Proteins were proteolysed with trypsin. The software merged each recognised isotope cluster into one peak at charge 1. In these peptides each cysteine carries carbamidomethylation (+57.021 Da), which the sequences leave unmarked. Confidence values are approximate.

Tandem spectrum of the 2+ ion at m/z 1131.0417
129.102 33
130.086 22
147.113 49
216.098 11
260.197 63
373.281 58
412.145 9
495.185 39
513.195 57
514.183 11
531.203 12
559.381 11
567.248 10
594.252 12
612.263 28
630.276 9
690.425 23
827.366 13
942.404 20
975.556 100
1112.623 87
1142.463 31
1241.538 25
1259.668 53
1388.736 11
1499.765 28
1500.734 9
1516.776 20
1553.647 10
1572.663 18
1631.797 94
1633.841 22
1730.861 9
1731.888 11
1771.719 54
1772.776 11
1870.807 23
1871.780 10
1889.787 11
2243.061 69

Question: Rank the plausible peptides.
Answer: EGENTVDQEFHGLDMSVLLK (very strong)

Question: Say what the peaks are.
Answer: 975.556 -> y9; 1631.797 -> y14; 1112.623 -> y10; 260.197 -> y2; 373.281 -> y3; 513.195 -> b5-18; 1771.719 -> b16-18; 1259.668 -> y11; 147.113 -> y1; 129.102 -> y1-18; 1499.765 -> y13-17; 612.263 -> b6-18; 690.425 -> y6; 1870.807 -> b17-18; 130.086 -> y1-17; 1516.776 -> y13; 531.203 -> b5; 514.183 -> b5-17; 216.098 -> int. NT; 559.381 -> y5; 1388.736 -> y12; 1871.780 -> b17-17; 1553.647 -> b14-18; 412.145 -> b4-18; 1730.861 -> y15; 630.276 -> b6

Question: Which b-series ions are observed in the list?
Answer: b5 and b6.

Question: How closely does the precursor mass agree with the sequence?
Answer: m/z (calc) = 1131.0414; error = +0.3 ppm.

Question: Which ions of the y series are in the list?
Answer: y1, y2, y3, y5, y6, y9, y10, y11, y12, y13, y14 and y15.